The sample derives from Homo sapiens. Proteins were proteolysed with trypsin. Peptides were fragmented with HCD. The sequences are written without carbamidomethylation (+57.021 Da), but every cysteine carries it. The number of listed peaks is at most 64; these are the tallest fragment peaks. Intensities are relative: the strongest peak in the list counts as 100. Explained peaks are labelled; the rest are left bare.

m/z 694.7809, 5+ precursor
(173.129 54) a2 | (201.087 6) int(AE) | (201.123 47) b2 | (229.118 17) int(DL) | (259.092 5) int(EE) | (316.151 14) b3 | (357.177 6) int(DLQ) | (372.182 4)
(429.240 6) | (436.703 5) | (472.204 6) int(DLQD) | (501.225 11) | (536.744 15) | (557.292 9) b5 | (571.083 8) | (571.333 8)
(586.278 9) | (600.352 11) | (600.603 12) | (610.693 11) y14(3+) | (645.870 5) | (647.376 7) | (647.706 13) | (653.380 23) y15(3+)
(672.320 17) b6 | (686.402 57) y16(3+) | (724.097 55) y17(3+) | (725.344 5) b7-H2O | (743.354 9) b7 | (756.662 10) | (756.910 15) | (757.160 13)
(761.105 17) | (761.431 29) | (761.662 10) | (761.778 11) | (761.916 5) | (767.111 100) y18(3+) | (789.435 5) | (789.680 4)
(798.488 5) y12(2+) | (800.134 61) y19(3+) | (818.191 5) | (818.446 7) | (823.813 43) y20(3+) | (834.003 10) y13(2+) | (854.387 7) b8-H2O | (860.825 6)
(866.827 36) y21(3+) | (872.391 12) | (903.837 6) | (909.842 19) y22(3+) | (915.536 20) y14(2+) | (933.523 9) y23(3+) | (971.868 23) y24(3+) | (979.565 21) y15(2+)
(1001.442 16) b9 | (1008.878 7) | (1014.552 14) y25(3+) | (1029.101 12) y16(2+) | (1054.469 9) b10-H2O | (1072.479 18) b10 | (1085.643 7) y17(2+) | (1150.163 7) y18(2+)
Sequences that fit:
1) TVDLQDAEEAVELVQYAYFKKVLEKEKKR, probability 99%
Formula: C157H253N39O49; Calculated mass: 3468.8504 Da; Precursor error: +5.1 ppm; Intensity explained: 74%; Cleavages seen: 16 of 28; Species: Homo sapiens; Measured neutral mass: 3468.868 Da